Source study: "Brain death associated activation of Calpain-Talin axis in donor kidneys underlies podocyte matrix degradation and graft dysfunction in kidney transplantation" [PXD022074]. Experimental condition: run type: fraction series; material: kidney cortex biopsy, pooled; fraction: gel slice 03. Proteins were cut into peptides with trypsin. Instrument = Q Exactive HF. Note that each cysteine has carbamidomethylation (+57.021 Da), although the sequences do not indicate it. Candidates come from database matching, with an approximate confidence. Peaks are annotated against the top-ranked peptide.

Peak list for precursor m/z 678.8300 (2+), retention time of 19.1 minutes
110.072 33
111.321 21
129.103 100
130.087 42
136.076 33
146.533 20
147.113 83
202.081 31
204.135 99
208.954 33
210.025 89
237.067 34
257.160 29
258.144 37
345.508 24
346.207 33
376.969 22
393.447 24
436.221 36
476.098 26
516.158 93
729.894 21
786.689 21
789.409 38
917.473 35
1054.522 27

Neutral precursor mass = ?
1355.645 Da. Working: subtract the proton mass 1.00728 from the m/z, then multiply by 2.

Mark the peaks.
110.072 (immonium H), 129.103 (y1-H2O+), 130.087 (y1-NH3+), 147.113 (y1+), 202.081 (b2+), 257.160 (y2-H2O+), 258.144 (y2-NH3+), 346.207 (y3+), 789.409 (y7+), 917.473 (y8+), 1054.522 (y9+)

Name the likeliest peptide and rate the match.
NSTHQNSLEAQK - 0.99

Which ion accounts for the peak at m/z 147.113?
The m/z 147.113 peak is y1+, meaning the last residue (K), charge 1+.

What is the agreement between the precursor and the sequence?
From the calculated m/z, 678.8288, an error of +1.8 ppm follows.

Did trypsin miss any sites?
Zero.

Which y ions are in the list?
y1, y3, y7, y8 and y9.